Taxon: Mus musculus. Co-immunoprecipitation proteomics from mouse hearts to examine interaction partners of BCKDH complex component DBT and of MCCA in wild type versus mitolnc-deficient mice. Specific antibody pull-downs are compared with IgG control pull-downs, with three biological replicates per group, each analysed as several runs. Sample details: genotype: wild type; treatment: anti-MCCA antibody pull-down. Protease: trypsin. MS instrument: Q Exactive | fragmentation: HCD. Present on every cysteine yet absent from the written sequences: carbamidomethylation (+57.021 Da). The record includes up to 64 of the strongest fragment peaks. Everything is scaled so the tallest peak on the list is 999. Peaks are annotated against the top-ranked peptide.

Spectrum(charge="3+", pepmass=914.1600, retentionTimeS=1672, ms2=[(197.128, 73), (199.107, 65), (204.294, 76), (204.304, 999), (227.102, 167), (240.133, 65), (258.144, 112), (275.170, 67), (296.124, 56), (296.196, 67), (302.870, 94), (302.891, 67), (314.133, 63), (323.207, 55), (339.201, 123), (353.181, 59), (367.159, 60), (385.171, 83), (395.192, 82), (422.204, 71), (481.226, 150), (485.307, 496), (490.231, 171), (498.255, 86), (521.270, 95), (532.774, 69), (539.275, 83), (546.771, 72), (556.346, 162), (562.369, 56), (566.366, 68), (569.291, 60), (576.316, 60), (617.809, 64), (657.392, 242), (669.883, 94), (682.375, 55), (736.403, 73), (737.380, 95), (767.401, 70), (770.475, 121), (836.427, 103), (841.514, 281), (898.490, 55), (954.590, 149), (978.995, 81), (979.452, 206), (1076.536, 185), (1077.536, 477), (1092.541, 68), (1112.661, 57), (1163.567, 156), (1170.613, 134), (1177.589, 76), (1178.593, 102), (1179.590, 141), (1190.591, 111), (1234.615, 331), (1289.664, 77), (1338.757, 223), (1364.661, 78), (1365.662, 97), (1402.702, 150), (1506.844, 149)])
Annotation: 275.170 [y2 +QK] | 485.307 [y4 +PI] | 556.346 [y5 +A] | 657.392 [y6 +T] | 770.475 [y7 +I] | 841.514 [y8 +A] | 954.590 [y9 +L] | 1112.661 [y11 +SA] | 1338.757 [y13 +PE] | 669.883 [y13++] | 1506.844 [y15 +PA] | 979.452 [b9] | 490.231 [b9++] | 1092.541 [b10 +L] | 546.771 [b10++] | 1163.567 [b11 +A] | 1234.615 [b12 +A] | 617.809 [b12++] | 1402.702 [b14 +PA] | 258.144 [y2-NH3] | 1170.613 [y23-NH3++] | 481.226 [b9-H2O++] | 199.107 [int. PT] | 227.102 [int. PE] | 240.133 [int. AAP] | 296.124 [int. PES-H2O] | 314.133 [int. PES] | 339.201 [int. PIQ] | 385.171 [int. APES] | 395.192 [int. PAPE] | 498.255 [int. PESAL] | 569.291 [int. PESALA]
Sequences that fit:
1. KGPTAFTEM[Oxidation]LAAPAPESALAITAPIQK | 99%
Formula: C123H202N30O38S | Calculated monoisotopic mass: 2739.4517 Da | Error: +2.4 ppm | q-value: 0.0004 | Precursor neutral mass: 2739.458 Da | Residues whose order the peaks leave open: K1-M9, P13-A14, P15-E16, S17-A18, P24-I25, Q26-K27